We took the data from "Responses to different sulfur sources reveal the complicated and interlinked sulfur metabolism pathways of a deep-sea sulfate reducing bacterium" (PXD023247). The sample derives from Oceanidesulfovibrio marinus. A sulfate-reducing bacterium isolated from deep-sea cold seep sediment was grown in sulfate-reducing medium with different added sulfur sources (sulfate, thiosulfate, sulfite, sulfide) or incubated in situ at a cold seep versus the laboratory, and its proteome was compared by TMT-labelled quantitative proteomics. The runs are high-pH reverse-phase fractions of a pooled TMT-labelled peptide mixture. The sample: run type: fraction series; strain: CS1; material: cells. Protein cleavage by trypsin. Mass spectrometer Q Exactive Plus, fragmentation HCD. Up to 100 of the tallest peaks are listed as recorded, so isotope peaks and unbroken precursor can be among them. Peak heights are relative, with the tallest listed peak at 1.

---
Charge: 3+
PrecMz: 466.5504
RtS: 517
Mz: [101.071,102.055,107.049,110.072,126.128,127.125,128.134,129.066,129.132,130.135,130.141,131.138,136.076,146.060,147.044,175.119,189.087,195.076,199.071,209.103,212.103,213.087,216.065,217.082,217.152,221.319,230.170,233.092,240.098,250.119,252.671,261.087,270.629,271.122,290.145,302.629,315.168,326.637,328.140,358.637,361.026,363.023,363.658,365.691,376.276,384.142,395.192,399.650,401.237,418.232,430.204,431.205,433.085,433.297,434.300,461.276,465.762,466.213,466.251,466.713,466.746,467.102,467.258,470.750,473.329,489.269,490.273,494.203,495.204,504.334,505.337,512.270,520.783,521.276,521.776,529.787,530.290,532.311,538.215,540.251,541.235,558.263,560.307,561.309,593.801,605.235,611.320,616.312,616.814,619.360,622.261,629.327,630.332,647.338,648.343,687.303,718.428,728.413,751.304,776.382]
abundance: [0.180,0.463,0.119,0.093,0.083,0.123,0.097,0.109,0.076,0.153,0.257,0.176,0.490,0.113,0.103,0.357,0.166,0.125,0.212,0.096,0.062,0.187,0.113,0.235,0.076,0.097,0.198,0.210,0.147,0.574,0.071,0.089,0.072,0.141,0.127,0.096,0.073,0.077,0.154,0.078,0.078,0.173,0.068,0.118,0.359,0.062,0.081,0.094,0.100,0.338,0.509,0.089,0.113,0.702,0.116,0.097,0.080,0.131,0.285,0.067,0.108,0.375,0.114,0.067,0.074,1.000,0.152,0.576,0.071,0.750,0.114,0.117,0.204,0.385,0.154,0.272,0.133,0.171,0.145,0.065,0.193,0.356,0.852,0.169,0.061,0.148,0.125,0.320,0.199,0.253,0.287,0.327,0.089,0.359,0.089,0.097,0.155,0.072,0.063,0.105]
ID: [TMT6plex]-GMAASEQGM[Oxidation]DR 99%
Formula: C51[13C]4H93N16[15N]O21S2
Intensity explained: 43%
Backbone bonds with an ion: 8 of 10
From protein: Uridylate kinase (pyrH, A0ABX6NEZ3)
Residues: 60-70
Neutral mass: 1396.629 Da
Explained peaks: b3+ 489.269, b4+ 560.307, y4+ 494.203, y4-CH4SO+ 430.204, imm(E) 102.055, b5+ 647.338, y1+ 175.119, y5-CH4SO+ 558.263, b2+ 418.232, b5-H2O+ 629.327, y5+ 622.261, reporter 130.141, tag ion 230.170, imm(Q) 101.071, reporter 131.138, a4+ 532.311, b4+ isotope 561.309, reporter 130.135, b3+ isotope 490.273, y5-NH3+ 605.235, y2+ 290.145, reporter 127.125, b6+ 776.382, y6-CH4SO+ 687.303, reporter 128.134, a3+ 461.276, y5-H2O++ 302.629, b5+ isotope 648.343, y4-CH4SO+ isotope 431.205, b5-H2O+ isotope 630.332, reporter 126.128, reporter 129.132, y4+ isotope 495.204, y6+ 751.304